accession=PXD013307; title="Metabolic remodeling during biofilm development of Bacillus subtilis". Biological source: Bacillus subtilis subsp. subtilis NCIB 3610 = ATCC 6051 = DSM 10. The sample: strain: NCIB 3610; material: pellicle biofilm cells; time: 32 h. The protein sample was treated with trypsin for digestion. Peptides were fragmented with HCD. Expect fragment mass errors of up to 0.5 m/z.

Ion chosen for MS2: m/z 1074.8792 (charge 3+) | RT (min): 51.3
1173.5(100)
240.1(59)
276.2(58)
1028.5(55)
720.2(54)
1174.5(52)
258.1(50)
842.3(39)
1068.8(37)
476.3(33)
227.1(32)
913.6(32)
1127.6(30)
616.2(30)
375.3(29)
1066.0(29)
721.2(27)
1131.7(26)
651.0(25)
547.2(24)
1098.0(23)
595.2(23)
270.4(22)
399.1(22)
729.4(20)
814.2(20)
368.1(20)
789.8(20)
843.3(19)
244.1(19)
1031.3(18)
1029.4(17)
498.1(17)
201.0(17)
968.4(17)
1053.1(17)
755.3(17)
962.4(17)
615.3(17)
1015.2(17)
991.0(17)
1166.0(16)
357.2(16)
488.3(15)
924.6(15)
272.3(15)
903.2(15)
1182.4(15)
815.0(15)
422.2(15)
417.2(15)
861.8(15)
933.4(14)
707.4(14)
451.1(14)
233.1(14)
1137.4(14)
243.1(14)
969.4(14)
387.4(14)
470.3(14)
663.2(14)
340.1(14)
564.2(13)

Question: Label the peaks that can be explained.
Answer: 276.2 y(2) +EK, 375.3 y(3) +V, 476.3 y(4) +T, 547.2 y(5) +A, 1173.5 y(11), 861.8 y(16)^2, 933.4 y(18)^2 +GS, 991.0 y(19)^2 +D, 1098.0 y(21)^2 +VD, 417.2 b(3) +RIF, 488.3 b(4) +A, 616.2 b(5) +Q, 729.4 b(6) +L, 842.3 b(7) +I, 913.6 b(8) +A, 1028.5 b(9) +D, 1127.6 b(10) +V, 1131.7 b(21)^2, 258.1 y(2)-H2O, 357.2 y(3)-H2O, 470.3 b(4)-H2O, 1068.8 parent-H2O^3, 843.3 b(7) M+1, 1029.4 b(9) M+1, 1174.5 y(11) M+1

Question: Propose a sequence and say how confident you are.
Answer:
* RIFAQLIADVDDGSGSFEKPDSVVEATVEK	high, 99%

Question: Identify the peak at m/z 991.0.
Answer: m/z 991.0 corresponds to y(19)^2, i.e. the last 19 residues (DGSGSFEKPDSVVEATVEK), charge 2+.

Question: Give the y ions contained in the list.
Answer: y2, y3, y4, y5, y11, y16, y18, y19 and y21.

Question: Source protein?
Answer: Penicillin-binding protein 1A/1B (ponA, P39793), residues 634 to 663.

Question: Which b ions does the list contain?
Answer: b3, b4, b5, b6, b7, b8, b9, b10 and b21.